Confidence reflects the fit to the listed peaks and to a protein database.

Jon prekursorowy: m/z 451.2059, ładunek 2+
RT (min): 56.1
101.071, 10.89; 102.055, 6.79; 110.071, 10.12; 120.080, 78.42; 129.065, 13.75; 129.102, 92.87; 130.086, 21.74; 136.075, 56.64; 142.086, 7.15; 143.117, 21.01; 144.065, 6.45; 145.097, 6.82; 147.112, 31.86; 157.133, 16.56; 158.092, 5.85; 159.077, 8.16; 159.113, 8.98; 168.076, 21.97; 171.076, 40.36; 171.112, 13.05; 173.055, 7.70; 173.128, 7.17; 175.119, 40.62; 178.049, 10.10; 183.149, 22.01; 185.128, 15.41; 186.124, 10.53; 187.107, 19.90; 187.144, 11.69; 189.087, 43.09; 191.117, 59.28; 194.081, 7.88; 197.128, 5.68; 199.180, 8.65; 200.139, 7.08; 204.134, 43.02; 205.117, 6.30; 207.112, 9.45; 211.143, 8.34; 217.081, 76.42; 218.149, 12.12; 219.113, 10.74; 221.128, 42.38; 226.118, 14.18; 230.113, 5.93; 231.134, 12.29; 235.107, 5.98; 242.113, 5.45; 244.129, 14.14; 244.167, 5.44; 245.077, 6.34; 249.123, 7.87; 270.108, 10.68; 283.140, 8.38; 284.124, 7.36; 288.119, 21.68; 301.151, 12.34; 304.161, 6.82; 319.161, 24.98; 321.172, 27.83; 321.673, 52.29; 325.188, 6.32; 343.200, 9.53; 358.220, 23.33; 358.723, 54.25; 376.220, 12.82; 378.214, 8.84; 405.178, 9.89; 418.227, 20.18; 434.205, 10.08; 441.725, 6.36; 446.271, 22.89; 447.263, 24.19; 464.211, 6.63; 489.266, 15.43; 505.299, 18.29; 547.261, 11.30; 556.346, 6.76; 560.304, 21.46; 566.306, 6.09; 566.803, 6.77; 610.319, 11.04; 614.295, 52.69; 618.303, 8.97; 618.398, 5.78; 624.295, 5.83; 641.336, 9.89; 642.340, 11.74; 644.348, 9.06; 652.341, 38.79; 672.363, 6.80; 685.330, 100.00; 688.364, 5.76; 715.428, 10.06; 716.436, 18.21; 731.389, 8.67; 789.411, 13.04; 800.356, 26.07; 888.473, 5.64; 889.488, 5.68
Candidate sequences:
- TDAYFER (prob. 95%)
PTMs: none
Elemental formula: C40H56N10O14
Calculated mass: 900.3977 Da
Error: -0.6 ppm
Explained intensity: 29%
Bond coverage: 5 of 6
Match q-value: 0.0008
Neutral mass: 900.397 Da
Marked peaks:
- 685.330: y5+
- 120.080: immonium F
- 217.081: b2+
- 136.075: immonium Y
- 614.295: y4+
- 189.087: a2+
- 175.119: y1+
- 800.356: y6+
- 288.119: b3+
- 270.108: b3-H2O+
- 434.205: y3-NH3+
- 304.161: y2+
- 102.055: immonium E
- 158.092: y1-NH3+

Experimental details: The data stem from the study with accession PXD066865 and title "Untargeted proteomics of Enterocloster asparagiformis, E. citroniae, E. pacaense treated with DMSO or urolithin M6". Experimental condition: material: cell lysate; treatment: vehicle (DMSO); time: 4 h. Cleaved with trypsin. The instrument was Orbitrap Fusion.